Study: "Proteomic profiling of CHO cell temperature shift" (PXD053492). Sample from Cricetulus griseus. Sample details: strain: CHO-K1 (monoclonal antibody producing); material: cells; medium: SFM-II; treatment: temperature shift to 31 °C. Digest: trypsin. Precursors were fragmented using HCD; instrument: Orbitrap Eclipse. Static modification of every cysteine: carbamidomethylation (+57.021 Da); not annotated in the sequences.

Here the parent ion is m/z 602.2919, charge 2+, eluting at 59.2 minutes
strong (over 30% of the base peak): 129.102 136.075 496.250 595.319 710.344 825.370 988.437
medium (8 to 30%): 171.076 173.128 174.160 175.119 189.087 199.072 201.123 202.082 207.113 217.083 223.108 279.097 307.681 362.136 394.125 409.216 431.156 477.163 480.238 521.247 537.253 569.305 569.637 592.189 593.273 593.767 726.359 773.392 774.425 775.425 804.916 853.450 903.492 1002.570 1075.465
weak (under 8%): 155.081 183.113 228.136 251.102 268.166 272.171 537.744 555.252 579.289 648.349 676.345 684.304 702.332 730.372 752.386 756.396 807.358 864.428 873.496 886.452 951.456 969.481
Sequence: SFDKFQFER [very likely, 90%]
Modified residues: none; Theoretical neutral mass: 1202.5720 Da; Explained intensity: 8%; Backbone bonds with an ion: 4 of 8; Observed mass: 1202.569 Da; Order not fixed by the main ion series: S1-F2, D3-K4, Q6-E8
Matched peaks: 175.119: y1; 726.359: y5; 207.113: a2; 969.481: y7; 579.289: y4; 951.456: y7-H2O
Apparently also in the isolation window: ESYDDVSSFR (2+), giving 217.083: b2; 409.216: y3; 496.250: y4; 595.319: y5; 710.344: y6; 825.370: y7; 988.437: y8; 1075.465: y9